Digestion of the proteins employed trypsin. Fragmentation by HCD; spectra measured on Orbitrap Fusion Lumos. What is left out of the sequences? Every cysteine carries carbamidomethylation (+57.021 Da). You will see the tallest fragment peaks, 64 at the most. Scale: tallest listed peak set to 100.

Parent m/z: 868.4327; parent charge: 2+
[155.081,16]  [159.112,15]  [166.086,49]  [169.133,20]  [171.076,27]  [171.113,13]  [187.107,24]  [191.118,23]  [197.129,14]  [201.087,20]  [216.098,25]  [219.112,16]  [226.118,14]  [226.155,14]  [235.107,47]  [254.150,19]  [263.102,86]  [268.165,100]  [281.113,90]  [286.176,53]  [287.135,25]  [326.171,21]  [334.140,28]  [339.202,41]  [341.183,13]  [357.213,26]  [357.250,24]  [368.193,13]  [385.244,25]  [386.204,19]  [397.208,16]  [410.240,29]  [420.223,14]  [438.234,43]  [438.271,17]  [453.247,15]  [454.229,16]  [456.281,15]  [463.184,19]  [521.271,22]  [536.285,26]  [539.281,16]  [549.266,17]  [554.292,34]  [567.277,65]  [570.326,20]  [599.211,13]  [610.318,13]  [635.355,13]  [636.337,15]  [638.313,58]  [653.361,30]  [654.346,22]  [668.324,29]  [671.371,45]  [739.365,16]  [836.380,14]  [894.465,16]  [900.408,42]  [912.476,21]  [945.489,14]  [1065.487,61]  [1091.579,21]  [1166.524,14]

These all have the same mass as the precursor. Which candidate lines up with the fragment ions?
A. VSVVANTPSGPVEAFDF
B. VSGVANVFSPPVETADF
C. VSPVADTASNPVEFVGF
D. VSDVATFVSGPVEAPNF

A fits best.

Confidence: 99%
Peak identities: [(268.17, "b3-H2O"), (281.11, "y2"), (263.10, "y2-H2O"), (567.28, "internal PSGPVE"), (1065.49, "y10"), (286.18, "b3"), (166.09, "y1"), (671.37, "b7"), (438.23, "internal PSGPV"), (653.36, "b7-H2O"), (334.14, "internal AFD"), (357.21, "internal SVVA"), (385.24, "b4"), (287.14, "internal ANT"), (216.10, "internal NT"), (187.11, "b2"), (357.25, "a4"), (191.12, "internal AF-CO"), (654.35, "b7-NH3"), (326.17, "internal PVE"), (1091.58, "b12-NH3"), (912.48, "b10"), (201.09, "internal EA"), (169.13, "internal PV-CO"), (570.33, "b6"), (386.20, "internal VANT"), (254.15, "internal GPV"), (463.18, "internal EAFD"), (438.27, "b5-H2O"), (397.21, "internal PVEA"), (155.08, "internal GP"), (219.11, "internal AF"), (894.47, "b10-H2O"), (456.28, "b5"), (159.11, "a2"), (1166.52, "y11"), (197.13, "internal PV"), (171.11, "internal VA"), (341.18, "internal SGPV")]